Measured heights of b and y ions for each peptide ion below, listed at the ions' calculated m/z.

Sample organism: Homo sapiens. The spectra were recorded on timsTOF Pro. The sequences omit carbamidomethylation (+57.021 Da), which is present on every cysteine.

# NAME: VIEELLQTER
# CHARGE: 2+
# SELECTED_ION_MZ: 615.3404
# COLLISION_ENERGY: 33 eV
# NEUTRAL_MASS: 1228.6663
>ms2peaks
213.160 / 27 b2+
342.202 / 66 b3+
405.209 / 78 y3+
471.245 / 55 b4+
533.268 / 100 y4+
584.329 / 10 b5+
646.352 / 92 y5+
759.436 / 70 y6+
888.479 / 20 y7+
1017.521 / 71 y8+
1130.605 / 40 y9+
$$$$

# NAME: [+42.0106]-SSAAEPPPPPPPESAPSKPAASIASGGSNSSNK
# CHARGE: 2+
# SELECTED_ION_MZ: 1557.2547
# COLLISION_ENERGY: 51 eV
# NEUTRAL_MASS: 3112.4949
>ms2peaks
488.199 / 71 b5+
549.263 / 93 y5+
585.251 / 31 b6+
682.304 / 44 b7+
693.316 / 29 y7+
779.357 / 88 b8+
837.370 / 92 y9+
908.407 / 17 y10+
1179.560 / 43 y13+
1250.597 / 100 y14+
$$$$

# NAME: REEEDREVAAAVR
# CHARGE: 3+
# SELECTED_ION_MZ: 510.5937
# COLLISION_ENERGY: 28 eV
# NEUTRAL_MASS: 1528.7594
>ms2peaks
286.151 / 50 b2+
345.224 / 51 y3+
408.186 / 37 b6++
415.194 / 100 b3+
416.262 / 51 y4+
436.259 / 63 y8++
487.299 / 31 y5+
493.773 / 85 y9++
544.236 / 14 b4+
558.294 / 75 y10++
586.367 / 27 y6+
593.278 / 59 b10++
628.797 / 51 b11++
659.263 / 69 b5+
687.336 / 78 y12++
715.410 / 65 y7+
$$$$

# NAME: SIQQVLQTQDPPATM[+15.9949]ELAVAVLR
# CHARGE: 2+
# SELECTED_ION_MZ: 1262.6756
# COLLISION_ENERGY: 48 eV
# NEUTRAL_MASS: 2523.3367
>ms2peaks
288.203 / 75 y2+
329.182 / 66 b3+
387.271 / 30 y3+
457.241 / 34 b4+
458.309 / 60 y4+
556.309 / 100 b5+
557.377 / 57 y5+
628.414 / 45 y6+
669.393 / 59 b6+
741.498 / 34 y7+
797.452 / 61 b7+
870.541 / 34 y8+
898.499 / 41 b8+
1026.558 / 19 b9+
1118.624 / 21 y10+
1141.585 / 75 b10+
1383.766 / 30 y13+
1406.727 / 30 b13+
$$$$

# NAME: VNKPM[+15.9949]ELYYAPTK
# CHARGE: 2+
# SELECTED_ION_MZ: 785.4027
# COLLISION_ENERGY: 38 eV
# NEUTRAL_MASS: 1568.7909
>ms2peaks
248.160 / 35 y2+
342.214 / 58 b3+
345.213 / 100 y3+
416.250 / 43 y4+
439.266 / 42 b4+
579.314 / 10 y5+
586.302 / 23 b5+
715.344 / 23 b6+
742.377 / 36 y6+
855.461 / 20 y7+
984.504 / 19 y8+
991.492 / 33 b8+
1225.592 / 9 b10+
1228.592 / 9 y10+
$$$$

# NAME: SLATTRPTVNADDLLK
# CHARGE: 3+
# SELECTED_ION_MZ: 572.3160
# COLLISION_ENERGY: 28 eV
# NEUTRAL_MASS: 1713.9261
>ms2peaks
373.208 / 55 b4+
373.281 / 24 y3+
488.308 / 22 y4+
621.346 / 67 y11++
671.870 / 41 y12++
674.372 / 23 y6+
722.394 / 46 y13++
727.410 / 40 b7+
728.376 / 22 b14++
757.912 / 100 y14++
788.415 / 64 y7+
988.531 / 27 y9+
$$$$